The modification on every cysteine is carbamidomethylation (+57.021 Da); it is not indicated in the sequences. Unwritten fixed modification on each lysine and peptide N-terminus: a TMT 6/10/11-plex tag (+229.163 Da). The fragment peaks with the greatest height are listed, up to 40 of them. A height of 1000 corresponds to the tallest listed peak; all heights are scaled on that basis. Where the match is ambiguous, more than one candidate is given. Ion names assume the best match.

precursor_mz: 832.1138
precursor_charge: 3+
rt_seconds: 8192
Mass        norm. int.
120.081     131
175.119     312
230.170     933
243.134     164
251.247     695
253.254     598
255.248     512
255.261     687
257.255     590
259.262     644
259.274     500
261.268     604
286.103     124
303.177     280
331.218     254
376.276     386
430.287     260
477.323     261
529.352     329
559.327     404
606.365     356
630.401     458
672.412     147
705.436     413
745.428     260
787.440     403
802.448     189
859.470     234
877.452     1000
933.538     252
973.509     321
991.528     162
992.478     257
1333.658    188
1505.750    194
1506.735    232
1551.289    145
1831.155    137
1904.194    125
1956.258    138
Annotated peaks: 230.170 -> cleaved tag, 376.276 -> y1, 430.287 -> b2, 477.323 -> y2, 529.352 -> b3, 606.365 -> y3, 630.401 -> b4, 705.436 -> y4, 745.428 -> b5, 802.448 -> b6, 859.470 -> b7, 933.538 -> y6, 973.509 -> b8
Shortlist:
1. LSVTN[Deamidated]GGNTASSEIEVVETK (very high, 99%)
Theoretical neutral mass: 2493.3216 Da | Precursor error: -0.8 ppm | Intensity explained: 33% | Bond coverage: 12 of 19 | Observed mass: 2493.320 Da | Stretches of unproven order: L1-S2, T9-I14, E15-V16

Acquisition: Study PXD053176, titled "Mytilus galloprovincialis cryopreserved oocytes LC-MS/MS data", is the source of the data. The biological source of the sample is Mytilus galloprovincialis. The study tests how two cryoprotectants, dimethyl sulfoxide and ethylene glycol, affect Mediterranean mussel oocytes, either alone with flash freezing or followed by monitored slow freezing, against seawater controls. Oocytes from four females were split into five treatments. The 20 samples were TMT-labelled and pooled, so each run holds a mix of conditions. Conditions of this sample: material: oocytes; multiplexed conditions: seawater control, DMSO 1.5 M, ethylene glycol 1.5 M, each cryoprotectant with flash freezing or monitored slow freezing; fraction: 3. Proteolytic enzyme: trypsin. Measured on LTQ Orbitrap Elite.